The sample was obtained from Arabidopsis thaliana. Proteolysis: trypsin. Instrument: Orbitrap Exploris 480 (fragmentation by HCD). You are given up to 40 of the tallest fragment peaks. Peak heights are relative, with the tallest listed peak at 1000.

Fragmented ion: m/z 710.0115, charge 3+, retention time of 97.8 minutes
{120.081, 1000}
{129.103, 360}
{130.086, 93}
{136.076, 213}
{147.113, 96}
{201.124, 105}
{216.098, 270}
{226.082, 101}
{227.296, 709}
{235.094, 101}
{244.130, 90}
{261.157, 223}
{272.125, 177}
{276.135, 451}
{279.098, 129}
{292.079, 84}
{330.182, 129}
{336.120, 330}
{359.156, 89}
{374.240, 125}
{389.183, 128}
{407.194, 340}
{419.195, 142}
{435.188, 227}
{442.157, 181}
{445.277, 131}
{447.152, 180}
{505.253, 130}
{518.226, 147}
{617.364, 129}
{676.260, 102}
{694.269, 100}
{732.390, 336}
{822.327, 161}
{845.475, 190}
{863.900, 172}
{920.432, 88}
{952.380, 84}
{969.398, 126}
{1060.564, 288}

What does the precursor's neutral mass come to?
2127.013 Da; that is (m/z − 1.00728) times 3.

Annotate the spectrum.
- F immonium, 120.081
- y1-H2O, 129.103
- y1-NH3, 130.086
- Y immonium, 136.076
- y1, 147.113
- a2, 216.098
- b2-H2O, 226.082
- y2-NH3, 244.130
- y2, 261.157
- int. QF, 276.135
- int. DY, 279.098
- int. DTAA, 359.156
- y3, 374.240
- b4-H2O, 442.157
- y4, 445.277
- y6, 617.364
- b6-H2O, 676.260
- b6, 694.269
- y7, 732.390
- b7, 822.327
- y8, 845.475
- b8, 969.398
- y10, 1060.564

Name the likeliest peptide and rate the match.
ENTDYAQFVSQIDTAAINK
How sure: very strong